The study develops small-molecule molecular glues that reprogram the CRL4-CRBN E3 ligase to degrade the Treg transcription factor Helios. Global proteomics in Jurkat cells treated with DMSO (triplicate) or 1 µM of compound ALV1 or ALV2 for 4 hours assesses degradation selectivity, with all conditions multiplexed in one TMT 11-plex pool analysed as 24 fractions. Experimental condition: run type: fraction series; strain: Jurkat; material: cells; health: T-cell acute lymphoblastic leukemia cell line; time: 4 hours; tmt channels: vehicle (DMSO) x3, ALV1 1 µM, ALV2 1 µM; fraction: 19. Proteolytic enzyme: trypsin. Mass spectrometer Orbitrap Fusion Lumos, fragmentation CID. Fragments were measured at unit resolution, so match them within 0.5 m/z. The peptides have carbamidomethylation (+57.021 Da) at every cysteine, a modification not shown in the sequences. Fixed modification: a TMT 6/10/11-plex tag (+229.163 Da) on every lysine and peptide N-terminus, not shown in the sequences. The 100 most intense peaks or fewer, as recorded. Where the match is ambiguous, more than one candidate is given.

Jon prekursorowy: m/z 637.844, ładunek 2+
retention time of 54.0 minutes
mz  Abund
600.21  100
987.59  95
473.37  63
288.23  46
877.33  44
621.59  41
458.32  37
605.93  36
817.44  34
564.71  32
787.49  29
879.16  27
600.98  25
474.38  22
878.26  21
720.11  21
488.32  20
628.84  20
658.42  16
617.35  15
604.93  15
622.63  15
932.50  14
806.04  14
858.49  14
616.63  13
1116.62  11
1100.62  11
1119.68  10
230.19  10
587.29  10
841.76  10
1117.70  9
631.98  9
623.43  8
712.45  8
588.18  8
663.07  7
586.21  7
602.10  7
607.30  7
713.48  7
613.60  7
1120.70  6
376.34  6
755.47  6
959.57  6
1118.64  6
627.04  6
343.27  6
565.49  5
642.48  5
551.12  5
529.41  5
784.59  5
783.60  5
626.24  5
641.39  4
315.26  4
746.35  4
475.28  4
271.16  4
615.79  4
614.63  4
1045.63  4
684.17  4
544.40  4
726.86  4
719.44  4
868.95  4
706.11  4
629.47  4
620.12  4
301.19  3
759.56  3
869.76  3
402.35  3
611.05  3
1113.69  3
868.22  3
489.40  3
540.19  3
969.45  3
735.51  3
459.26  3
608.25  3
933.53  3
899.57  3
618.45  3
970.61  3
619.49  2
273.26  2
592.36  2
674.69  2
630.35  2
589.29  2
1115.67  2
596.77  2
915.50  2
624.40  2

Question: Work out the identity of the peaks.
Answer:
* 288.23 = y(2) +IR
* 488.32 = y(4) +AE
* 617.35 = y(5) +E
* 746.35 = y(6) +E
* 817.44 = y(7) +A
* 932.50 = y(8) +D
* 343.27 = b(1) +L
* 458.32 = b(2) +D
* 529.41 = b(3) +A
* 658.42 = b(4) +E
* 787.49 = b(5) +E
* 858.49 = b(6) +A
* 987.59 = b(7) +E
* 1100.62 = b(8) +I
* 969.45 = b(7)-H2O
* 315.26 = a(1)
* 959.57 = a(7)
* 628.84 = p-H2O^2
* 459.26 = b(2) iso1
* 489.40 = y(4) iso1
* 618.45 = y(5) iso1
* 933.53 = y(8) iso1

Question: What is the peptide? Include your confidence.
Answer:
1. LDAEEAEIR - very high

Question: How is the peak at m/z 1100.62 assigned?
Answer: That peak, m/z 1100.62, is b(8): the first 8 residues (LDAEEAEI), charge 1+.

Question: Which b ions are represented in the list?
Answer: b1, b2, b3, b4, b5, b6, b7 and b8.

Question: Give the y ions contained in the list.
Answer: y2, y4, y5, y6, y7 and y8.

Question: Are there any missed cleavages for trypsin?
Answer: Zero.